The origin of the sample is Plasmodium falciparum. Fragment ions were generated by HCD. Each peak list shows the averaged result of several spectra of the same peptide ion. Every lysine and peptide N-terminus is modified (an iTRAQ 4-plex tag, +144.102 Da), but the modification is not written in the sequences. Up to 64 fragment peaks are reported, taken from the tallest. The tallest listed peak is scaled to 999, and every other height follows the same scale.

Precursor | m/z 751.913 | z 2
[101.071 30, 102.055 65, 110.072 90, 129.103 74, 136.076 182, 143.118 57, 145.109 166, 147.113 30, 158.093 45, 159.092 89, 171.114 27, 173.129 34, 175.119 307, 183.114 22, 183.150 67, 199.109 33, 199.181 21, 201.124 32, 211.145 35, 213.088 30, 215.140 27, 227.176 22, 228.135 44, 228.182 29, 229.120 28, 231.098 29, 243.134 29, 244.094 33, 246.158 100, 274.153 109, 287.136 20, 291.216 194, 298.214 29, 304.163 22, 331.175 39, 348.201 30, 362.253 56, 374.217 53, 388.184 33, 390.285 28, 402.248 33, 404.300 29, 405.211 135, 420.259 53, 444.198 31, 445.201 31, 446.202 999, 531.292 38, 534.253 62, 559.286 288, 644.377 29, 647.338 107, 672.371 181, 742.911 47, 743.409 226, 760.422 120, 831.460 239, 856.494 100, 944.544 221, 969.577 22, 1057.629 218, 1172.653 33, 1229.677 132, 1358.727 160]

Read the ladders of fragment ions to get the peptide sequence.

Neutral mass 1501.811 Da (precursor m/z 751.913, 2+).

The y series goes from the C-terminus, and its starting value is water plus a proton (19.018):
y1 175.119: +156.101 = R
y2 304.163: +129.044 = E
y3 405.211: +101.048 = T
y4 534.253: +129.042 = E
y5 647.338: +113.085 = L/I
y6 760.422: +113.084 = L/I
y7 831.460: +71.038 = A
y8 944.544: +113.084 = L/I
y9 1057.629: +113.085 = L/I
y10 1172.653: +115.024 = D
y11 1229.677: +57.024 = G
From the last y ion to the whole peptide (MH+): 273.14 = E with the terminal +144.10

We read the b series from the N-terminus, starting from a proton (1.007):
b1 274.153: +273.146 = E with the terminal +144.10
b2 331.175: +57.022 = G
b3 446.202: +115.027 = D
b4 559.286: +113.084 = L/I
b5 672.371: +113.085 = L/I
b6 743.409: +71.038 = A
b7 856.494: +113.085 = L/I
b8 969.577: +113.083 = L/I

EGDILALLETER, calculated mass 1501.811 Da, is the peptide that was matched. Caveat: nothing in these steps tells L from I.

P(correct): 0.99
Identified fragments: {"175.119": "y1", "304.163": "y2", "405.211": "y3", "534.253": "y4", "647.338": "y5", "760.422": "y6", "831.460": "y7", "944.544": "y8", "1057.629": "y9", "1172.653": "y10", "1229.677": "y11", "274.153": "b1", "331.175": "b2", "446.202": "b3", "559.286": "b4", "672.371": "b5", "743.409": "b6", "856.494": "b7", "969.577": "b8", "158.093": "y1-NH3", "287.136": "y2-NH3", "388.184": "y3-NH3", "246.158": "a1", "531.292": "a4", "644.377": "a5", "742.911": "prec-H2O++", "199.181": "internal IL-CO", "201.124": "internal DI-CO", "213.088": "internal ET-H2O", "215.140": "internal LE-CO", "227.176": "internal IL", "229.120": "internal DI", "231.098": "internal ET", "243.134": "internal LE", "298.214": "internal ILA", "102.055": "E immonium", "145.109": "cleaved tag"}